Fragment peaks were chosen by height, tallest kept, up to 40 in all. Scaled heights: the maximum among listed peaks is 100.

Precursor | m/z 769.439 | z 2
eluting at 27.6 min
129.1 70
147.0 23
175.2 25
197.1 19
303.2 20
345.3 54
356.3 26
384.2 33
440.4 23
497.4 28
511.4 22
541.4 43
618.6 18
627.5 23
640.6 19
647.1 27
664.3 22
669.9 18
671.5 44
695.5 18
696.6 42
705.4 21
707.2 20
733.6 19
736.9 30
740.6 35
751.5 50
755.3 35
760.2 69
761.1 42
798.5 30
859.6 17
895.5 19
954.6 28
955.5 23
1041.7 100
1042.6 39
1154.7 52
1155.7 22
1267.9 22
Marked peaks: 129.1 y(1)-H2O, 303.2 y(3), 356.3 a(4), 384.2 b(4), 440.4 y(4), 497.4 b(5), 511.4 y(5), 618.6 b(13)²⁺, 647.1 b(14)²⁺, 669.9 y(14)²⁺, 696.6 b(15)²⁺ or y(15)-H2O²⁺, 705.4 y(15)²⁺, 740.6 b(8), 760.2 p-H2O²⁺, 798.5 y(8), 954.6 y(10), 1041.7 y(11), 1042.6 y(11)+i, 1154.7 y(12), 1155.7 y(12)+i, 1267.9 y(13)
Peptide candidates:
- KAALLSGVASEAHGVK	99%
Modified residues: none | Chemical formula: C67H116N20O21 | Calculated mass: 1536.8624 Da | Share of listed intensity explained: 58% | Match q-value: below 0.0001 | From protein: Centrosomal protein of 44 kDa (TGME49_313790, S8G2T0) | Protein positions: 110-125 | Taxon: Toxoplasma gondii

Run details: Species: Toxoplasma gondii. Digested with trypsin. The spectra were recorded on Orbitrap Eclipse. Fragment m/z values are accurate only to about 0.5.